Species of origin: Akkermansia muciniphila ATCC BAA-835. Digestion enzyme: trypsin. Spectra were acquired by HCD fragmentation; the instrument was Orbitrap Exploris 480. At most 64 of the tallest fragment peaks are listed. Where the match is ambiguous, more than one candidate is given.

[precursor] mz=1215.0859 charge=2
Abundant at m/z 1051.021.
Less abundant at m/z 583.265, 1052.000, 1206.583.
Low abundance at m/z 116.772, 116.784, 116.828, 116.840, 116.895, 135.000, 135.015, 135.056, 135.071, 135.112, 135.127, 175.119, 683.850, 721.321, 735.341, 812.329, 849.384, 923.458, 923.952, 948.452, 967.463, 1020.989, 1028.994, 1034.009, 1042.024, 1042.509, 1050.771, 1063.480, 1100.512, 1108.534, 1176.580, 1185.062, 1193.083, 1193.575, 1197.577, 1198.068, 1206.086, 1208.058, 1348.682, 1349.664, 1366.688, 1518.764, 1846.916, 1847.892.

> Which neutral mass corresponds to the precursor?
2428.157 Da, the result of (m/z minus 1.00728) times 2.

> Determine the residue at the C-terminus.
Arginine (R)

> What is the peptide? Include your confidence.
AAADPASHQVDIALTRNDGTCFR (99%)

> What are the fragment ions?
mz,ion
175.119,y1
583.265,y5
683.850,y12^2
721.321,b8
812.329,y7
849.384,b9
923.458,y16^2
923.952,b18^2
948.452,b10
1042.024,y19-H2O^2
1042.509,y19-NH3^2
1051.021,y19^2
1063.480,b11
1108.534,y20^2
1176.580,b12
1206.086,precursor-H2O^2
1206.583,precursor-NH3^2
1348.682,y12-H2O
1349.664,y12-NH3
1366.688,y12
1846.916,b18

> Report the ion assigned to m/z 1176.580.
Peak at m/z 1176.580, assigned b12: the first 12 residues (AAADPASHQVDI), charge 1+.

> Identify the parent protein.
ROK family protein (Amuc_0590, B2UPF0), residues 29 to 51.

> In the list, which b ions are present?
b8, b9, b10, b11, b12 and b18.

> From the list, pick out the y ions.
y1, y5, y7, y12, y16, y19 and y20.